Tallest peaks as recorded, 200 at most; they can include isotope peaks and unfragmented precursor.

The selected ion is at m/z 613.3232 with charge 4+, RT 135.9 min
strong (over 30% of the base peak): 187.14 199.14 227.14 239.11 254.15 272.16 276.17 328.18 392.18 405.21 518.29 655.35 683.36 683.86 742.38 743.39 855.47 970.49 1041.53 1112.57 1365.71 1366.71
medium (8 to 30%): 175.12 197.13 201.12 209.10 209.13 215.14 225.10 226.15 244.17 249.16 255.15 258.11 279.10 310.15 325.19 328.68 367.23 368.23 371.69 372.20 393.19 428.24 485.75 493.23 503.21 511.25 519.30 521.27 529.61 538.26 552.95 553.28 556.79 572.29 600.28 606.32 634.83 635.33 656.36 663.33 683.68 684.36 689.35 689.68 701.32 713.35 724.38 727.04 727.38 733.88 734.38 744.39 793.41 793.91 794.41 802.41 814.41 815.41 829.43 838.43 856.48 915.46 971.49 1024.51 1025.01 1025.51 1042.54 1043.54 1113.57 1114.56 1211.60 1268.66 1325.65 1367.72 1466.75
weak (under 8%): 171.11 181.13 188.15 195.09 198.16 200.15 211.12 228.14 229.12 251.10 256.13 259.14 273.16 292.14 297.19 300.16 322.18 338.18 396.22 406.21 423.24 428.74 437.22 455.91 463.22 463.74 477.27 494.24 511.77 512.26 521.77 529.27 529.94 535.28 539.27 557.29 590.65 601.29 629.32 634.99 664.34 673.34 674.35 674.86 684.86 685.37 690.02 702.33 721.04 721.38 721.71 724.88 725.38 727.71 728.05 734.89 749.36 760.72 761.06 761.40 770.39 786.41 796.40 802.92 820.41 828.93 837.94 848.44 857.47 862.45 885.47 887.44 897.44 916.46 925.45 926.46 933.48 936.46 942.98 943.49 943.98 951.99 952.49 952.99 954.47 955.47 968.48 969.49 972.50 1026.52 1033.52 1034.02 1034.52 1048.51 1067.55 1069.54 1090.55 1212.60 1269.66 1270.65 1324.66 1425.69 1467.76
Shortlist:
- [+57.0215]-LTLYDIAHTPGVAADLSHIETR, probability 80%
Measured neutral mass: 2449.264 Da
Peak labels:
171.11  b1
175.12  y1
187.14  int TL-CO
188.15  int TL-CO isotope
197.13  int TL-H2O
201.12  int LS
209.10  int AH
211.12  int HT-CO
215.14  int TL
225.10  int SH
229.12  int DI
239.11  int HT
244.17  a2
251.10  int YD-CO
254.15  b2-H2O
255.15  b2-H2O isotope
256.13  int TPG
258.11  int AAD
259.14  y2-NH3
272.16  b2
273.16  b2 isotope
276.17  y2
279.10  int YD
292.14  int AHT-H2O
300.16  int DIA
310.15  int AHT
325.19  int PGVA
328.18  y5++
328.68  y5++ isotope
338.18  int LSH
367.23  b3-H2O
368.23  b3-H2O isotope
371.69  y6++
372.20  y6++ isotope
392.18  int LYD
393.19  int HTPG
396.22  int PGVAA
405.21  y3
406.21  y3 isotope
423.24  int IAHT
428.24  y7++
428.74  y7++ isotope
437.22  int DIAH
455.91  y13+++
463.22  int YDIA
485.75  y8++
493.23  int TLYD
494.24  int TLYD isotope
511.25  int PGVAAD
518.29  y4
519.30  y4 isotope
521.27  y9++
535.28  y15+++
556.79  y10++
557.29  y10++ isotope
606.32  y11++
634.83  y12++
634.99  y18+++
635.33  y12++ isotope
655.35  y5
656.36  y5 isotope
663.33  b5
664.34  b5 isotope
674.35  y13-H2O++
683.36  y13++
683.86  y13++ isotope
684.36  y13++ 2nd isotope
684.86  y13++ 3rd isotope
689.35  y19+++
689.68  y19+++ isotope
690.02  y19+++ 2nd isotope
724.38  y6-H2O
725.38  y6-H2O isotope
727.04  y20+++
727.38  y20+++ isotope
727.71  y20+++ 2nd isotope
728.05  y20+++ 3rd isotope
733.88  y14++
734.38  y14++ isotope
734.89  y14++ 2nd isotope
742.38  y6
743.39  y6 isotope
744.39  y6 2nd isotope
760.72  y21+++
761.06  y21+++ isotope
761.40  y21+++ 2nd isotope
793.41  y15-H2O++
793.91  y15-H2O++ isotope
794.41  y15-H2O++ 2nd isotope
802.41  y15++
828.93  y16-H2O++
829.43  y16-H2O++ isotope
837.94  y16++
855.47  y7
856.48  y7 isotope
857.47  y7 2nd isotope
885.47  y17-H2O++
942.98  y18-H2O++
943.49  y18-H2O++ isotope
951.99  y18++
952.49  y8-H2O
970.49  y8
971.49  y8 isotope
972.50  y8 2nd isotope
1033.52  y19++
1034.02  y19++ isotope
1034.52  y19++ 2nd isotope
1041.53  y9
1042.54  y9 isotope
1043.54  y9 2nd isotope
1067.55  b9-H2O
1112.57  y10
1113.57  y10 isotope
1268.66  y12
1269.66  y12 isotope
1270.65  y12 2nd isotope
1365.71  y13
1366.71  y13 isotope
1367.72  y13 2nd isotope
1466.75  y14
1467.76  y14 isotope

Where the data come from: Sample from Mus musculus. Sample details: genotype: wild type. Protein cleavage by trypsin. Recorded with HCD fragmentation (instrument: Q Exactive Plus).